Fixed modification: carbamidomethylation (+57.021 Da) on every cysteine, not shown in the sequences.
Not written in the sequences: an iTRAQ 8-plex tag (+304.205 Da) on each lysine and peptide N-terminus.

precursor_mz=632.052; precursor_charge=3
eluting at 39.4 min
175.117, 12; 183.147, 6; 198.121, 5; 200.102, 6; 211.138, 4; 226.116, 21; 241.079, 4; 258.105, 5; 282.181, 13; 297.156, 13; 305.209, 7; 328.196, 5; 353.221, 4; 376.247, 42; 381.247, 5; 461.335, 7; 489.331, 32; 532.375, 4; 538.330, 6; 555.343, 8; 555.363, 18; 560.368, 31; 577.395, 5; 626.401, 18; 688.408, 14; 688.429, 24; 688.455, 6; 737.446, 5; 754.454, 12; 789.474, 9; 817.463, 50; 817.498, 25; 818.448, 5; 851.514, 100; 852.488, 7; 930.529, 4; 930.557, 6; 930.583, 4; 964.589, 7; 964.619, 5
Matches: {"ALAQEILPQAPIAVR": "99%"}
Molecular formula: C79[13C]7H148N23[15N]O23 | Calculated monoisotopic mass: 1893.1354 Da | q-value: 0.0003 | Organism: Felis catus | Order not shown by the fragments: P11-V14
Fragment annotation: 175.117 (y1); 198.121 (int. PQ-CO); 200.102 (int. AQ); 226.116 (int. PQ); 258.105 (int. QE); 282.181 (int. API); 297.156 (int. PQA); 305.209 (intact tag); 328.196 (y3-NH3); 376.247 (b1); 381.247 (int. PIAV); 461.335 (a2); 489.331 (b2); 532.375 (a3); 538.330 (y5-NH3); 555.363 (y5); 560.368 (b3); 626.401 (y6); 688.429 (b4); 754.454 (y7); 789.474 (a5); 817.463 (b5); 851.514 (y8); 930.557 (b6); 964.589 (y9)

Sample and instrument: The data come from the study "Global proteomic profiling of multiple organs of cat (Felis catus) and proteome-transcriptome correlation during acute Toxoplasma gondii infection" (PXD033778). Sample source (organism): Felis catus. Experimental condition: time: 7 days post-infection. The digestion used trypsin. Recorded on TripleTOF 5600.